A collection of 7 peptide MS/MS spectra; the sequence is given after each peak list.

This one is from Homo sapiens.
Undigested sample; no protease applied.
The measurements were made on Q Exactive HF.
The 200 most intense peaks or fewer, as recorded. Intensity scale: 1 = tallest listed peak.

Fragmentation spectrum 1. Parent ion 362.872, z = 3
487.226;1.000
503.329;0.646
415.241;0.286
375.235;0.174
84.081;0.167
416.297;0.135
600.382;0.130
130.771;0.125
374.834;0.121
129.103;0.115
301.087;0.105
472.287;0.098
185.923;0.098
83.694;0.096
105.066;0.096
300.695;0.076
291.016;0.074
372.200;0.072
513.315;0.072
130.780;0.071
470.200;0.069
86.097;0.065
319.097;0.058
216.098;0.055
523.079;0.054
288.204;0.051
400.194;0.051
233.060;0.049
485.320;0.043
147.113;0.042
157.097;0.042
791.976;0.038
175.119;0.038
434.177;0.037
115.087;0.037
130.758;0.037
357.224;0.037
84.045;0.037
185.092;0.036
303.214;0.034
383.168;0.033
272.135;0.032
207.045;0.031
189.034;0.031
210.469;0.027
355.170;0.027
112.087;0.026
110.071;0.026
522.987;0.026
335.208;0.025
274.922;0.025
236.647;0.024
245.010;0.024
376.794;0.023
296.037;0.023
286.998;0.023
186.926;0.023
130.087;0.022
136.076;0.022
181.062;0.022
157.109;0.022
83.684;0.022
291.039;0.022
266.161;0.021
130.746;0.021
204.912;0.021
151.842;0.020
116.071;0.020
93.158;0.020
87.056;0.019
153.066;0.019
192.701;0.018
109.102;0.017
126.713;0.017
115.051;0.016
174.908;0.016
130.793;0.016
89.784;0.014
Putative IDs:
* SQRDPSLRK, 0.99
Theoretical neutral mass: 1085.5942 Da | Intensity explained: 54%
Fragment annotation: 487.226: b4 | 503.329: y4 | 84.081: immonium K-NH3 | 416.297: y3 | 600.382: y5 | 129.103: y1-H2O | 300.695: y5++ | 372.200: b3 | 470.200: b4-NH3 | 86.097: immonium L/I | 216.098: b2 | 400.194: int. QRD | 485.320: y4-H2O | 147.113: y1 | 157.097: int. PS-CO | 357.224: int. SLR | 84.045: immonium Q-NH3 | 185.092: int. PS | 303.214: y2 | 272.135: int. RD | 355.170: b3-NH3 | 112.087: immonium R-NH3 | 130.087: y1-NH3

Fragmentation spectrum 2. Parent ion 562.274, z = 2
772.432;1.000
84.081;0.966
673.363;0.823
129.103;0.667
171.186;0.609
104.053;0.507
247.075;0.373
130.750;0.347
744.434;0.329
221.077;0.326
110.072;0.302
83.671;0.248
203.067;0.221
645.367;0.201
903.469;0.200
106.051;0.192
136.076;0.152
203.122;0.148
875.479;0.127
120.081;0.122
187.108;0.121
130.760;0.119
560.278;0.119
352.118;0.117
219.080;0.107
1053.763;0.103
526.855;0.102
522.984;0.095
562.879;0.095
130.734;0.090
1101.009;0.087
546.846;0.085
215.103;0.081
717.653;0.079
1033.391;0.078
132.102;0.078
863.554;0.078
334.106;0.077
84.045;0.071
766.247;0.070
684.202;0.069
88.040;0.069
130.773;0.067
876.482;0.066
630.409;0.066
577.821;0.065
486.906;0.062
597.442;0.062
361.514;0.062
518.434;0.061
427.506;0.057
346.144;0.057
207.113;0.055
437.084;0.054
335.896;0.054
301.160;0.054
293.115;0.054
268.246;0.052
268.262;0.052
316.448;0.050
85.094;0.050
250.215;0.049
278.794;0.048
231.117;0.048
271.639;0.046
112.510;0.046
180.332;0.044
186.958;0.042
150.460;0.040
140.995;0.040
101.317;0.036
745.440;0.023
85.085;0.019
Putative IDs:
* SGRTTGIVMDS, 0.95
Theoretical neutral mass: 1122.5339 Da | Intensity explained: 40%
Fragment annotation: 772.432: b8 | 673.363: b7 | 104.053: immonium M | 744.434: a8 | 221.077: y2 | 203.067: y2-H2O | 645.367: a7 | 903.469: b9 | 106.051: y1 | 875.479: a9 | 560.278: b6 | 352.118: y3 | 334.106: y3-H2O | 88.040: y1-H2O | 876.482: a9 isotope | 346.144: int. VMD | 301.160: b3 | 271.639: b6-H2O++ | 745.440: a8 isotope

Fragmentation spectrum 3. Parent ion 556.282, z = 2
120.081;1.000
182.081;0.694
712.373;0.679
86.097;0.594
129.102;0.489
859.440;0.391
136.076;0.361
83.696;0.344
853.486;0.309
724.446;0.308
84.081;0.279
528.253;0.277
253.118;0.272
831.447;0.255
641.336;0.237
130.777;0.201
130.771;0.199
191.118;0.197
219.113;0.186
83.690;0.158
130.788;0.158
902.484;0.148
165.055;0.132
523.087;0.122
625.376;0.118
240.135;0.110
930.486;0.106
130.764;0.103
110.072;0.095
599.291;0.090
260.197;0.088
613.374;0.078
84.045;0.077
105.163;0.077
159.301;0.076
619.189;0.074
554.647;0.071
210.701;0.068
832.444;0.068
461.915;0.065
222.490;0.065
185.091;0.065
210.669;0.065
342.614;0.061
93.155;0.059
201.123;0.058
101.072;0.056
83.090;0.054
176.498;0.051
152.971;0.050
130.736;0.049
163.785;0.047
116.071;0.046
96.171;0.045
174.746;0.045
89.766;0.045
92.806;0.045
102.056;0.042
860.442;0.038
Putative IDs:
* QRQDIAFAY, 0.90
Theoretical neutral mass: 1110.5458 Da | Intensity explained: 55% | From protein: Annexin A2 (ANXA2, P07355) | Protein positions: 67-75 | Organism: Homo sapiens
Fragment annotation: 120.081: immonium F | 182.081: y1 | 712.373: b6 | 86.097: immonium L/I | 859.440: b7 | 136.076: immonium Y | 528.253: b4 | 253.118: y2 | 831.447: a7 | 641.336: b5 | 191.118: int. AF-CO | 219.113: int. AF | 902.484: a8 | 930.486: b8 | 84.045: immonium Q-NH3 | 832.444: a7 isotope | 101.072: a1 | 860.442: b7 isotope

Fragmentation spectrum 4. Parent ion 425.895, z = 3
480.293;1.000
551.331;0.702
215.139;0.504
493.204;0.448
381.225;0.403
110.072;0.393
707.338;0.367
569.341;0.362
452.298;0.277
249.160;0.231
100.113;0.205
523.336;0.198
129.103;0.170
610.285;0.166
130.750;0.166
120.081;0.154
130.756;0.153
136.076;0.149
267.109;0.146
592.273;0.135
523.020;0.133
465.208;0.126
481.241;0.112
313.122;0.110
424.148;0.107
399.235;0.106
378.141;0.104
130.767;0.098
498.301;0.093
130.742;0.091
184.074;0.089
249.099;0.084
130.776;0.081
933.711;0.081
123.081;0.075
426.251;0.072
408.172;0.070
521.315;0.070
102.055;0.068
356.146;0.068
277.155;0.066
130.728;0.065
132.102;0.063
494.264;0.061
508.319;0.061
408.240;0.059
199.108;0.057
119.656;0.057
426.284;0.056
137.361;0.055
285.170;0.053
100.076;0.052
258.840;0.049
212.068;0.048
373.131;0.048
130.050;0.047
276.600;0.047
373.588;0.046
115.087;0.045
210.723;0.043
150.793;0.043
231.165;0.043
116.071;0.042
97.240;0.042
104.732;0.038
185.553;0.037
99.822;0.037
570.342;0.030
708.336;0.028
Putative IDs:
* ELRVAPEEHPV, 0.98
Theoretical neutral mass: 1274.6619 Da | Intensity explained: 56%
Fragment annotation: 480.293: b4-H2O | 551.331: b5-H2O | 215.139: y2 | 493.204: int. PEEH | 381.225: b3-H2O | 110.072: immonium H | 707.338: y6 | 569.341: b5 | 610.285: y5 | 267.109: int. EH | 592.273: y5-H2O | 481.241: y4 | 399.235: b3 | 498.301: b4 | 249.099: int. EH-H2O | 102.055: a1 | 356.146: int. PEE | 285.170: b5++ | 100.076: y1-H2O | 570.342: b5 isotope | 708.336: y6 isotope

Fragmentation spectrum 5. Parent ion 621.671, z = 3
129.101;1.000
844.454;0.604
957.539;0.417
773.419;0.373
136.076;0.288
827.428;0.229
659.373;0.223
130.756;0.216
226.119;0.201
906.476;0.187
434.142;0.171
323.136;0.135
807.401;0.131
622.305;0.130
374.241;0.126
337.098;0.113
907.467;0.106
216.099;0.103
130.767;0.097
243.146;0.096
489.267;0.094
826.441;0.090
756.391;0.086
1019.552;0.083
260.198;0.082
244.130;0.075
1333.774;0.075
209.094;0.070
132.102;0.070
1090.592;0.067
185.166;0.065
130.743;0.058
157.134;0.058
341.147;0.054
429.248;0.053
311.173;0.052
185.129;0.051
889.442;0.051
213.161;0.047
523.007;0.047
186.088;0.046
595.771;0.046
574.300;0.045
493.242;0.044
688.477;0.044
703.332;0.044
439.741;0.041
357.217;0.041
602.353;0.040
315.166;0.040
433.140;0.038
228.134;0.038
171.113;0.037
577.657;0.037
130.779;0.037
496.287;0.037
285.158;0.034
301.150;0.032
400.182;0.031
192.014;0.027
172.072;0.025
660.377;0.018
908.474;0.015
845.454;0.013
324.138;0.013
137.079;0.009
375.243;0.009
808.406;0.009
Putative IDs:
* KDGKYSQVLANGLDNKL, 0.99
Theoretical neutral mass: 1861.9898 Da | Intensity explained: 62% | From protein: Small ribosomal subunit protein uS13 (RPS18, P62269) | Protein positions: 91-107 | Organism: Homo sapiens
Fragment annotation: 844.454: y8 | 957.539: y9 | 773.419: y7 | 136.076: immonium Y | 827.428: y8-NH3 | 659.373: y6 | 226.119: b2-H2O | 906.476: b8 | 807.401: b7 | 374.241: y3 | 216.099: int. SQ | 243.146: int. NK | 489.267: y4 | 826.441: y8-H2O | 756.391: y7-NH3 | 1019.552: b9 | 260.198: y2 | 244.130: b2 | 132.102: y1 | 1090.592: b10 | 185.166: int. VL-CO | 157.134: int. LA-CO | 429.248: b4 | 185.129: int. LA | 889.442: b8-NH3 | 213.161: int. VL | 186.088: int. AN | 574.300: b5-H2O | 357.217: y3-NH3 | 602.353: y5 | 315.166: int. SQV | 228.134: int. QV | 171.113: int. GL | 285.158: int. NGL | 301.150: b3 | 400.182: int. NGLD | 172.072: int. NG | 660.377: y6 isotope | 845.454: y8 isotope | 137.079: immonium Y isotope | 375.243: y3 isotope | 808.406: b7 isotope

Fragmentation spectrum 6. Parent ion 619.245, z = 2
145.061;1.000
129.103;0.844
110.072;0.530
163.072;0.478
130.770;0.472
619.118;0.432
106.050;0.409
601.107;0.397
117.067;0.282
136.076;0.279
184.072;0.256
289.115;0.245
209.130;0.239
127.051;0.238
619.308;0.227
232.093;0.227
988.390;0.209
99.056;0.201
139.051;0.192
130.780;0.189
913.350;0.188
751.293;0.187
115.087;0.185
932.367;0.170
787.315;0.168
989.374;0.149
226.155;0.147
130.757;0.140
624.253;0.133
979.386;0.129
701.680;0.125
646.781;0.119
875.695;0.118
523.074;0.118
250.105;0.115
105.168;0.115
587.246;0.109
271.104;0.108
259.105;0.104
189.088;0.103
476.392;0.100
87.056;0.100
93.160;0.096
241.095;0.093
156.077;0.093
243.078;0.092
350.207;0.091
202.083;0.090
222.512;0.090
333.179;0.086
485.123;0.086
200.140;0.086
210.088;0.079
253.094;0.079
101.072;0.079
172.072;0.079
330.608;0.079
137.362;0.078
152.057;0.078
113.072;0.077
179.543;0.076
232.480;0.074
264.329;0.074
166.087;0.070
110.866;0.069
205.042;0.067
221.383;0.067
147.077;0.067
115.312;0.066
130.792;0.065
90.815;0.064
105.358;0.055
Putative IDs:
* GSGGGGGGHGSYGSGS, 0.98
Theoretical neutral mass: 1236.4756 Da | Intensity explained: 42% | From protein: Keratin, type II cytoskeletal 1 (KRT1, P04264) | Protein positions: 567-582 | Organism: Homo sapiens
Fragment annotation: 145.061: b2 | 110.072: immonium H | 163.072: y2 | 106.050: y1 | 117.067: a2 | 136.076: immonium Y | 184.072: b3-H2O | 289.115: y4-H2O | 127.051: b2-H2O | 232.093: y3-H2O | 988.390: b13 | 913.350: b12-H2O | 751.293: y8 | 624.253: b9 | 979.386: y12 | 250.105: y3 | 259.105: b4 | 241.095: b4-H2O | 202.083: b3 | 172.072: int. GGG

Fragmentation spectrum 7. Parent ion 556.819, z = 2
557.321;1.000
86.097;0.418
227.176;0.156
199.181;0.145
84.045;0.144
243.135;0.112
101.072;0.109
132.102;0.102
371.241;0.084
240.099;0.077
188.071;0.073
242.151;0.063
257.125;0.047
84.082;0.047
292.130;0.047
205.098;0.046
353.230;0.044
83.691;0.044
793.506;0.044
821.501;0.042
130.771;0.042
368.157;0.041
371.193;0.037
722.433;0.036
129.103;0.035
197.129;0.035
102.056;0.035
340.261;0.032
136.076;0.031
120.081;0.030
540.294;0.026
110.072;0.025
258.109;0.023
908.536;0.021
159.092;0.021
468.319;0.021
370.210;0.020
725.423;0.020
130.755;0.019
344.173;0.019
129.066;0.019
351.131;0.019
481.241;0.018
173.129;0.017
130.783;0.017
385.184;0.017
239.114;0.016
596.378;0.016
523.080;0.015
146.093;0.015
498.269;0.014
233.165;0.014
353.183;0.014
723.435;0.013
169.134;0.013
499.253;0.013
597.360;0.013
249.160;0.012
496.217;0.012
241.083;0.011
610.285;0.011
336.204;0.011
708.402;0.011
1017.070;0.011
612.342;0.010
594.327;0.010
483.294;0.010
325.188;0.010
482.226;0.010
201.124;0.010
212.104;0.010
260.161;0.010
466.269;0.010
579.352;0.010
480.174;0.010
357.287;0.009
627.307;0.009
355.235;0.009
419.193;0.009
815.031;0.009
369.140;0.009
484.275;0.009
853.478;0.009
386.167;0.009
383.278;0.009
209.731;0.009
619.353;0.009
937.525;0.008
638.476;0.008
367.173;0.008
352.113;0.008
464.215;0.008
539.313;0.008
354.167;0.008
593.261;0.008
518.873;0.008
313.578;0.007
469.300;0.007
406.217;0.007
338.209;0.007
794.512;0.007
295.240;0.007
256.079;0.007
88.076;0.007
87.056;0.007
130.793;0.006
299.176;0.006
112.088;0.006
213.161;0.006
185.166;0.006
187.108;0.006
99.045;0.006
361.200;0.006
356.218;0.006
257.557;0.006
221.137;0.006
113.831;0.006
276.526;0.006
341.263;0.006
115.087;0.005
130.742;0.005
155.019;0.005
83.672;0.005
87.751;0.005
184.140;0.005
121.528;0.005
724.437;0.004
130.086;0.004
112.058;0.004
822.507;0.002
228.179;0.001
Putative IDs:
* QLEILQQQL, 0.95
Theoretical neutral mass: 1111.6237 Da | Intensity explained: 29% | From protein: TRAF2 and NCK-interacting protein kinase (TNIK, Q9UKE5) | Protein positions: 457-465 | Organism: Homo sapiens
Fragment annotation: 86.097: immonium L/I | 84.045: immonium E-H2O | 243.135: y2-NH3 | 101.072: a1 | 132.102: y1 | 242.151: b2 | 371.193: b3 | 102.056: immonium E | 370.210: y3-H2O | 725.423: b6 | 385.184: int. QQQ | 498.269: y4-H2O | 353.183: b3-H2O | 499.253: y4-NH3 | 597.360: b5 | 612.342: y5-NH3 | 483.294: int. ILQQ | 260.161: y2 | 466.269: b4-H2O | 579.352: b5-H2O | 355.235: int. ILQ | 484.275: b4 | 853.478: b7 | 354.167: b3-NH3 | 469.300: int. LEIL | 338.209: int. LEI-H2O | 356.218: int. LEI